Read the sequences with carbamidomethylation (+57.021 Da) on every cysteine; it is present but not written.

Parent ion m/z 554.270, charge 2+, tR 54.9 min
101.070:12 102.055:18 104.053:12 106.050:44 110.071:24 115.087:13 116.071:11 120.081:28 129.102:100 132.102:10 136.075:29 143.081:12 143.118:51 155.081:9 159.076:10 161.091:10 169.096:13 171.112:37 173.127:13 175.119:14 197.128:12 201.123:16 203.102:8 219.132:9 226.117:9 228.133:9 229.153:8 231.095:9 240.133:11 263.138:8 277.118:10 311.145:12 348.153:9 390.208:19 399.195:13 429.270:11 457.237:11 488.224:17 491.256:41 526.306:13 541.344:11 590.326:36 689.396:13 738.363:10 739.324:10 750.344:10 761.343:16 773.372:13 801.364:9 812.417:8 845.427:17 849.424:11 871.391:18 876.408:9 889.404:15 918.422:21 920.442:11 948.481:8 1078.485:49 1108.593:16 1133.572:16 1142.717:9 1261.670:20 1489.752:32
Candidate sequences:
* AAGVGEFEAGIS (fairly high)
PTMs: none; Residues whose order the peaks leave open: G3-E8, A9-G10
Ion assignments:
106.050 → y1
120.081 → F immonium
871.391 → b10-18
102.055 → E immonium
201.123 → y2-18
761.343 → b8
889.404 → b10
115.087 → a2
143.081 → b2
219.132 → y2

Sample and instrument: The sample is from Mus musculus. FACS-sorted cells or tissue homogenised in 6 M guanidine HCl, 80% acetonitrile precipitation, HLB µElution SPE, reduction and alkylation; nano-flow LC-MS/MS on Q Exactive Plus, data-dependent acquisition, PEAKS identification. Digestion protocol: none (no protease).